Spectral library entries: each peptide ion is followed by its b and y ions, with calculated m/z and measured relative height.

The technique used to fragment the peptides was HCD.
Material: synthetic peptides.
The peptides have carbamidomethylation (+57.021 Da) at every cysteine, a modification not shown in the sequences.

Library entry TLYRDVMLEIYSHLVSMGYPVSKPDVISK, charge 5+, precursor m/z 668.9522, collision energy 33
    147.113:19 y1
    215.139:49 b2
    234.145:39 y2
    325.169:8 b5++
    329.692:2 y6++
    347.229:8 y3
    357.213:12 y10+++
    374.703:9 b6++
    393.740:2 y7++
    437.256:10 y8++
    440.223:6 b7++
    446.297:11 y4
    474.255:1 y13+++
    486.790:5 y9++
    496.765:3 b8++
    535.316:100 y10++
    541.273:2 b13+++
    561.287:4 b9++
    616.848:6 y11++
    619.669:7 y17+++
    645.359:9 y12++
    648.680:8 y18+++
    649.330:22 b5
    658.377:37 y6
    703.035:11 y19+++
    710.879:4 y13++
    740.729:14 y20+++
    748.399:49 b6
    754.395:12 y14++
    783.743:12 y21+++
    786.472:7 y7
    790.394:1 b20+++
    803.929:12 y15++
    811.406:8 b13++
    821.438:8 y22+++
    823.417:8 b21+++
    860.471:7 y16++
    867.948:4 b14++
    873.504:26 y8
    879.439:50 b7
    917.482:11 b15++
    929.001:3 y17++
    960.998:2 b16++
    972.572:9 y9
    992.523:12 b8
    1054.048:3 y19++
    1055.029:6 b18++
    1069.625:27 y10
    1110.590:2 y20++
    1121.566:9 b9
    1231.654:3 y22++
    1234.621:2 b21++
    1234.650:2 b10
    1289.710:2 y12

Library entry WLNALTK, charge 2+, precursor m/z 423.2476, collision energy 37
    147.113:46 y1
    248.160:100 y2
    300.171:18 b2
    361.245:31 y3
    414.214:3 b3
    432.282:25 y4
    485.251:1 b4
    546.325:33 y5
    659.409:41 y6

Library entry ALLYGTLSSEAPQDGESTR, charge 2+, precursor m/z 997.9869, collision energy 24
    175.119:5 y1
    185.128:12 b2
    276.167:2 y2
    298.213:23 b3
    363.199:8 y3
    461.276:4 b4
    492.241:4 y4
    518.297:4 b5
    549.263:16 y5
    619.345:14 b6
    664.290:7 y6
    732.429:12 b7
    767.853:5 y15++
    792.348:5 y7
    819.461:7 b8
    849.384:20 y16++
    889.401:100 y8
    905.926:9 y17++
    960.438:41 y9
    1035.536:5 b10
    1089.481:20 y10
    1106.573:16 b11
    1176.513:39 y11
    1263.545:73 y12
    1376.629:23 y13
    1477.677:11 y14
    1534.698:25 y15
    1697.761:8 y16

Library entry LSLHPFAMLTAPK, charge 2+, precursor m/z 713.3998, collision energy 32
    147.113:10 y1
    201.123:6 b2
    244.166:64 y2
    314.207:1 b3
    315.203:10 y3
    416.250:9 y4
    449.236:2 b8++
    451.266:37 b4
    488.270:10 y9++
    529.334:4 y5
    556.302:1 b10++
    556.800:21 y10++
    613.342:2 y11++
    656.858:5 y12++
    660.375:5 y6
    695.388:2 b6
    731.412:6 y7
    766.425:6 b7
    878.480:7 y8
    897.465:10 b8
    975.533:100 y9
    1010.549:6 b9
    1111.597:4 b10
    1112.592:7 y10
    1182.634:8 b11
    1225.676:1 y11
    1312.708:1 y12

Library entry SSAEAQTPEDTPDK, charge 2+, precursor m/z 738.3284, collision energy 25
    175.071:5 b2
    246.108:11 b3
    359.193:32 y3
    375.151:18 b4
    446.188:18 b5
    460.240:16 y4
    551.257:5 y10++
    574.247:14 b6
    615.778:5 y11++
    651.296:15 y12++
    675.294:27 b7
    801.362:100 y7
    902.410:81 y8
    1016.417:4 b10
    1030.469:45 y9
    1101.506:59 y10
    1117.464:5 b11
    1230.548:14 y11
    1301.586:9 y12